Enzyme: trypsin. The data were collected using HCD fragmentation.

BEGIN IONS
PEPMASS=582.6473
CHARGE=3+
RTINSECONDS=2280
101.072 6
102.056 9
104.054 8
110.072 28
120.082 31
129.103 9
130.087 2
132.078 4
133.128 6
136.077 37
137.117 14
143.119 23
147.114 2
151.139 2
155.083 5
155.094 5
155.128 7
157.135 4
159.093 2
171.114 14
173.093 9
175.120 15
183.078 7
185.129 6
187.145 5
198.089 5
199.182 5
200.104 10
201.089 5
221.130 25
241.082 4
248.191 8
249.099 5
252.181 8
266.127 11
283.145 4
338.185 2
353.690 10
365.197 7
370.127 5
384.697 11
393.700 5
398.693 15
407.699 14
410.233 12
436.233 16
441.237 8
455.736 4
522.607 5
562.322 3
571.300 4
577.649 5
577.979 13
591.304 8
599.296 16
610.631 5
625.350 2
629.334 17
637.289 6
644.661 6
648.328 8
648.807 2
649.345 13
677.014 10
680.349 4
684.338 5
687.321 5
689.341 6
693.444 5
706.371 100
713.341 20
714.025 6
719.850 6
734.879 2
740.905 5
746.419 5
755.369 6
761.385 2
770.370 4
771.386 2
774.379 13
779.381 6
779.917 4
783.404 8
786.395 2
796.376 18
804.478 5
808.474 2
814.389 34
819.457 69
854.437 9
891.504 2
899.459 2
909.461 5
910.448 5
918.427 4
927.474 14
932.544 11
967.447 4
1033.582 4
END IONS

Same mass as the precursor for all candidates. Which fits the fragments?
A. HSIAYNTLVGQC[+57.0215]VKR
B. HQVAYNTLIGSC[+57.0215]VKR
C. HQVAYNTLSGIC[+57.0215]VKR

HQVAYNTLIGSC[+57.0215]VKR, option B. The matched b and y ions number 4 for A, 18 for B and 16 for C.

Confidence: almost certain, 99%
Peak labels:
ion	m/z
y1	175.120
y4	562.322
y5	649.345
y6	706.371
y6^2	353.690
y7	819.457
y7^2	410.233
y8	932.544
y9	1033.582
y13^2	740.905
b2	266.127
b3	365.197
b4	436.233
b5	599.296
b6	713.341
b7	814.389
b7^2	407.699
b8	927.474
y6-NH3	689.341
b2-NH3	249.099
b7-H2O	796.376
b7-H2O^2	398.693
b8-H2O	909.461
b8-NH3	910.448
a5	571.300
a7	786.395
int. VA-CO	143.119
int. VA	171.114
Imm-Q	101.072
Imm-H	110.072
Imm-Y	136.077